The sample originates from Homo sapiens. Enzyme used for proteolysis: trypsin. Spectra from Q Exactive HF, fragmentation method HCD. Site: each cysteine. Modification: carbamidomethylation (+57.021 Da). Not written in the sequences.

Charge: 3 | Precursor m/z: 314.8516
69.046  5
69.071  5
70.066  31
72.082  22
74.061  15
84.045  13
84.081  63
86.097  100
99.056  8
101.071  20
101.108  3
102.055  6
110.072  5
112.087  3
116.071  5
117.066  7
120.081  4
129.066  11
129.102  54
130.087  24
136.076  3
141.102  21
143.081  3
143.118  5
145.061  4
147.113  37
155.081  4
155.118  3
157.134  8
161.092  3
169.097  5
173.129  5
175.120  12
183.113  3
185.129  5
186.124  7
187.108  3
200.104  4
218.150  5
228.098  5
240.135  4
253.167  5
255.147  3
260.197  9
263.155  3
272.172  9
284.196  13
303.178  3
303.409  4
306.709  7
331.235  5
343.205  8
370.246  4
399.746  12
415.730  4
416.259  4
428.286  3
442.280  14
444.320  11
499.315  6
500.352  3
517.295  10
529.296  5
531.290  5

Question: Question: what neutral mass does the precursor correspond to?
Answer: 941.533 Da. Working: subtract the proton mass 1.00728 from the m/z, then multiply by 3.

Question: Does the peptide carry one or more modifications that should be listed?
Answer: Negative.

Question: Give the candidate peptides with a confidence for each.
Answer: GSLRPPSTK (prob. 0.99)

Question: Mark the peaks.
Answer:
147.113 y1
74.061 y1++
529.296 y5
343.205 y6++
399.746 y7++
145.061 b2
129.102 y1-H2O
130.087 y1-NH3
116.071 y2-NH3++
240.135 b3-H2O
117.066 a2
70.066 imm. P
84.081 imm. K-NH3
86.097 imm. L/I
101.108 imm. K
112.087 imm. R-NH3

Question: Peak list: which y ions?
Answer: y1, y5, y6 and y7.

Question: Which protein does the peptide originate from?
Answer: NHS-like protein 1 (NHSL1, Q5SYE7), residues 1053 to 1061.

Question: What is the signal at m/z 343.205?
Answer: m/z 343.205 is identified as y6++, representing the last 6 residues (RPPSTK), charge 2+.